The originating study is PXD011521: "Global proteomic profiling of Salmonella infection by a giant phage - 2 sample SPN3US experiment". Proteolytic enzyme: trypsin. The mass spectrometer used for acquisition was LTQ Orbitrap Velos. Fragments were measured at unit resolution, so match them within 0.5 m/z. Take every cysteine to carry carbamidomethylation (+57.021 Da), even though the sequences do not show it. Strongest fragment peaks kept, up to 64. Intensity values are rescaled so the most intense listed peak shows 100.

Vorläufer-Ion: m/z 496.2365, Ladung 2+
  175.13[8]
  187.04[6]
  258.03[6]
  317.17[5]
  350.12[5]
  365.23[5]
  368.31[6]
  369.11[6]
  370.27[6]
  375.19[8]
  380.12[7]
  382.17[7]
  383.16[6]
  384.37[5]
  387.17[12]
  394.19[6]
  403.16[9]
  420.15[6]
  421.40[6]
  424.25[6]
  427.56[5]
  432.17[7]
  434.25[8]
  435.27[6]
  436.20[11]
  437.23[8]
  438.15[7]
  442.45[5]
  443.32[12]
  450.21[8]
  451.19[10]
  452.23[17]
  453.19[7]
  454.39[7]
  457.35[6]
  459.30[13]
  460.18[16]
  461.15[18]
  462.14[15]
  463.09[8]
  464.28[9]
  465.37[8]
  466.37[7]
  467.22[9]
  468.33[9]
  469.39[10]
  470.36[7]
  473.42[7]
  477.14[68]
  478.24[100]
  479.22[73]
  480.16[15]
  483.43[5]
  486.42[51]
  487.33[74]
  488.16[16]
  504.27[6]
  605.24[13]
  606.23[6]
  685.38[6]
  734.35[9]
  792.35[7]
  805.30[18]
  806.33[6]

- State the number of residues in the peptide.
  Its length is 9 residues.

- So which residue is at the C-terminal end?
  R (arginine).

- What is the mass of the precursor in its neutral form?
  Evaluating 2 × (m/z − 1.00728) gives 990.458 Da.

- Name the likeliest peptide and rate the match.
  GEAETESIR
Estimated confidence: high, 99%

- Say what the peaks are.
  m/z 487.33: precursor-H2O++
m/z 805.30: y7
m/z 460.18: a5
m/z 605.24: y5
m/z 387.17: b4
m/z 403.16: y7++
m/z 734.35: y6
m/z 375.19: y3
m/z 175.13: y1
m/z 806.33: y7 M+1
m/z 258.03: b3
m/z 606.23: y5 M+1
m/z 187.04: b2
m/z 504.27: y4